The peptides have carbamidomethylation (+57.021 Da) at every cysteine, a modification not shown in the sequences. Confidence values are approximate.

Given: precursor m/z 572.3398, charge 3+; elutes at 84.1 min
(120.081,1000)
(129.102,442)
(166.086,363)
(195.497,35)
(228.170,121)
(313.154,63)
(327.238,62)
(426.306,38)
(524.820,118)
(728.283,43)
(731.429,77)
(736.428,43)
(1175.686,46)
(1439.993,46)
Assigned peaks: 166.086: y1 +F, 313.154: y2 +F, 228.170: b2 +VK, 327.238: b3 +V, 426.306: b4 +V, 524.820: b9(2+), 120.081: Imm-F
Peptide call: VKVVIFQPHILQFF (prob. 0.90)
Mods: none
Formula: C87H131N19O17
Mass error: +0.3 ppm
Bonds covered: 6 of 13
Observed mass: 1713.998 Da
Peptide ends: one end was not made by the enzyme
Residues the ladder does not order: V1-K2, I5-H9, I10-Q12

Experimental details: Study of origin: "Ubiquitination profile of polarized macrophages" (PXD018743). Biological source: Mus musculus. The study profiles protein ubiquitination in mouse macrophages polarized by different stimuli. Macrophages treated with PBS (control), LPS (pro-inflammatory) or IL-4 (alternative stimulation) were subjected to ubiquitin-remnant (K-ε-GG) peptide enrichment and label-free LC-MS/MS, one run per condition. Sample conditions: material: macrophages; treatment: lipopolysaccharide; extract: K-ε-GG ubiquitin remnant peptide enrichment. Enzyme used for proteolysis: trypsin. Setup: Q Exactive, HCD.